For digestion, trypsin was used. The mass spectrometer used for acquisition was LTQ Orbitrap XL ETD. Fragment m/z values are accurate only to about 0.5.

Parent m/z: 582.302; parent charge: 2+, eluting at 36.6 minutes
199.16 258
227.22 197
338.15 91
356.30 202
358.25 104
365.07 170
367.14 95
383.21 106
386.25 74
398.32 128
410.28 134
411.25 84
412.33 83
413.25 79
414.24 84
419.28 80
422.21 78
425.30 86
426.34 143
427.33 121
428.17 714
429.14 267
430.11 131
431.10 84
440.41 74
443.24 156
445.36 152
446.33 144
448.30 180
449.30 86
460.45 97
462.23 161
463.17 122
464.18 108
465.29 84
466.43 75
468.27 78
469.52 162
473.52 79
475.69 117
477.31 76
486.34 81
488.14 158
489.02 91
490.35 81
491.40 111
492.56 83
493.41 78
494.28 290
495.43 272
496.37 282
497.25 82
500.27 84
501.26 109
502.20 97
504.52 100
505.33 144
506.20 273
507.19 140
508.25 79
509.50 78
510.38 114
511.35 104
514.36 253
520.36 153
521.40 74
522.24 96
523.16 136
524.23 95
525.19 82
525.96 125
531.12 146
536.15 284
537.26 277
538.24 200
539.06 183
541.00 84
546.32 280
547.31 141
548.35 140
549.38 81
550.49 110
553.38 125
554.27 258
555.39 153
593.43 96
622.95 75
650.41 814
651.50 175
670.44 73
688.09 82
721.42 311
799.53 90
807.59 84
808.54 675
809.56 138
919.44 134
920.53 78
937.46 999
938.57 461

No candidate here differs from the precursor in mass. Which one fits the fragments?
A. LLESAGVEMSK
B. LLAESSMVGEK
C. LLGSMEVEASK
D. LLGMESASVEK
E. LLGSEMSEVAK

Pick A, LLESAGVEMSK. Counting the matched b and y ions gives 15 for A, 7 for B, 6 for C, 6 for D and 7 for E.

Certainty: 85%
Other candidates: LLESAGVEM(ox)AK (confidence 15%)
Ion assignments (first sequence):
494.28,y4
593.43,y5
650.41,y6
721.42,y7
808.54,y8
937.46,y9
227.22,b2
356.30,b3
443.24,b4
514.36,b5
670.44,b7
799.53,b8
477.31,y4-NH3
919.44,y9-H2O
425.30,b4-H2O
496.37,b5-H2O
553.38,b6-H2O
199.16,a2
497.25,b5-H2O 13C
651.50,y6 13C
809.56,y8 13C
938.57,y9 13C